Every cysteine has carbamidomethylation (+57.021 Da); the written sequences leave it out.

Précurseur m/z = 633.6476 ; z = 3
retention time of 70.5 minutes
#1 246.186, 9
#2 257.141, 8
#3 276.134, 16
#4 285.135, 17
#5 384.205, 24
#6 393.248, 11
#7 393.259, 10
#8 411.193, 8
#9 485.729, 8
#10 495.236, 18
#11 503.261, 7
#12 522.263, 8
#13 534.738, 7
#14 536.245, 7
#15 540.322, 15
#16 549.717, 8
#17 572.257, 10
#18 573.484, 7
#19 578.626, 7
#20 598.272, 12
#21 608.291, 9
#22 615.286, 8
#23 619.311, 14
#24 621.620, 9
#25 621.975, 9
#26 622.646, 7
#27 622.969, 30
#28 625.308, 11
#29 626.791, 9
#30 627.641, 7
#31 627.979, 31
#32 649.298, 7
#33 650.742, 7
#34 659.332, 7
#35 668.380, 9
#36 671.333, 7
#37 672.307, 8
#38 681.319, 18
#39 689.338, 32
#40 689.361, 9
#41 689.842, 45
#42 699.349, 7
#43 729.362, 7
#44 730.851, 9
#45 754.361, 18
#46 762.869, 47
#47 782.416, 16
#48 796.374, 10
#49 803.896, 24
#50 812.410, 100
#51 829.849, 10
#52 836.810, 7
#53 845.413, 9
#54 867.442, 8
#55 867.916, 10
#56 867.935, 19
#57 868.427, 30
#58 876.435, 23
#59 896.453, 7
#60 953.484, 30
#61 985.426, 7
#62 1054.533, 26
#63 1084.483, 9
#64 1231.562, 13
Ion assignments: {"812.410": "y(13)++", "762.869": "y(12)++", "689.842": "y(11)++ isotope", "689.338": "y(11)++", "627.979": "p-NH3+++", "953.484": "y(8)", "1054.533": "y(9)", "384.205": "VFH internal", "803.896": "y(13)-NH3++", "876.435": "y(14)++", "754.361": "y(12)-NH3++", "285.135": "FH internal", "276.134": "b(2)", "782.416": "y(6)", "540.322": "y(4)", "1231.562": "b(10)", "393.248": "y(3)", "572.257": "FHWT internal", "867.916": "b(14)-H2O++", "246.186": "y(2)", "668.380": "y(5)", "845.413": "b(6)", "522.263": "b(4)", "257.141": "FH-CO internal", "867.442": "y(14)-H2O++", "627.641": "p-H2O+++", "659.332": "b(5)", "896.453": "y(7)"}
First choice: FQVFHWTGNNQFFVK
How sure: 99%
PTMs: none
Elemental formula: C93H123N23O21
Precursor error: -2.8 ppm
Explained intensity: 61%
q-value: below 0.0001
Neutral mass: 1897.921 Da
Order not shown by the fragments: V14-K15

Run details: The sample was sourced from Adineta vaga. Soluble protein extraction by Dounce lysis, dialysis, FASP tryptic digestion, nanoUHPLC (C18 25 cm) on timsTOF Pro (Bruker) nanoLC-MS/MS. Sample details: material: whole animal soluble protein extract. Proteolysis: trypsin. Instrument of acquisition: timsTOF Pro.